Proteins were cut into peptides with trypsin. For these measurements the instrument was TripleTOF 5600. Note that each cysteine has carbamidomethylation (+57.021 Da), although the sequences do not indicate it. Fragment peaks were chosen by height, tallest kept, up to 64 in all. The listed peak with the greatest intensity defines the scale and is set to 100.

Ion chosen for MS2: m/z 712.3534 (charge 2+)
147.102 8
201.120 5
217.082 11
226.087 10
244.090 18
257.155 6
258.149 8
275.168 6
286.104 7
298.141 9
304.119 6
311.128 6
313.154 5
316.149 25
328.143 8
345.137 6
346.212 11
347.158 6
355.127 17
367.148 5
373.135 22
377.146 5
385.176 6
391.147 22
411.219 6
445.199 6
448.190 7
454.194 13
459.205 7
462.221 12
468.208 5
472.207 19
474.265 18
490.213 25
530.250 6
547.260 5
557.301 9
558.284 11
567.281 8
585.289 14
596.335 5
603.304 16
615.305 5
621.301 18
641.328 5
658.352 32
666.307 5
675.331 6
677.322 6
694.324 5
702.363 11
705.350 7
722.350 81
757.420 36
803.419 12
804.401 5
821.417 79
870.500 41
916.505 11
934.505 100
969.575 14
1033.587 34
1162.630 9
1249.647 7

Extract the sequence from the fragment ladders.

The precursor ion (m/z 712.3534, charge 2+) has a neutral mass of 1422.692 Da.

y series from the C-terminal end, starting value H2O + H+ (19.018):
y2 275.168: +256.150 = a gap consistent with K + Q
y3 346.212: +71.044 = A
y4 474.265: +128.053 = Q
y5 621.301: +147.036 = M(+15.99)
y6 722.350: +101.049 = T
y7 821.417: +99.067 = V
y8 934.505: +113.088 = L/I
y9 1033.587: +99.082 = V
y10 1162.630: +129.043 = E
y11 1249.647: +87.017 = S
Gap between the last y ion and the whole peptide (MH+): 174.05 = a mass that would fit S + S

The b series is read from the N-terminus and starts from a proton (1.007):
b 391.147: +390.140 = a gap, left open
b 490.213: +99.066 = V
b 603.304: +113.091 = L/I
b 702.363: +99.059 = V
b 803.419: +101.056 = T

Reading, N- to C-terminus: <174.05>SEVLVTM[Oxidation]QA<256.150> (unresolved stretches are given as masses). L is written for L/I.

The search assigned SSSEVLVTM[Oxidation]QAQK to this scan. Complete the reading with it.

SS accounts for the 174.05 gap (calc. 174.064).
QK accounts for the 256.150 gap (calc. 256.154).
The peptide's calculated mass is 1422.702 Da.

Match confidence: confident, 99%
Annotation: [(217.08, "SE internal"), (244.09, "b3-H2O"), (258.15, "y2-NH3"), (275.17, "y2"), (298.14, "SEV-H2O internal"), (316.15, "SEV internal"), (346.21, "y3"), (373.14, "b4-H2O"), (391.15, "b4"), (411.22, "y7²⁺"), (448.19, "TM[Oxidation]QA internal"), (462.22, "a5"), (472.21, "b5-H2O"), (474.27, "y4"), (490.21, "b5"), (557.30, "y5-CH4SO"), (585.29, "b6-H2O"), (603.30, "b6"), (621.30, "y5"), (658.35, "y6-CH4SO"), (702.36, "b7"), (722.35, "y6"), (757.42, "y7-CH4SO"), (803.42, "b8"), (804.40, "y7-NH3"), (821.42, "y7"), (870.50, "y8-CH4SO"), (916.51, "y8-H2O"), (934.51, "y8"), (969.58, "y9-CH4SO"), (1033.59, "y9"), (1162.63, "y10"), (1249.65, "y11")]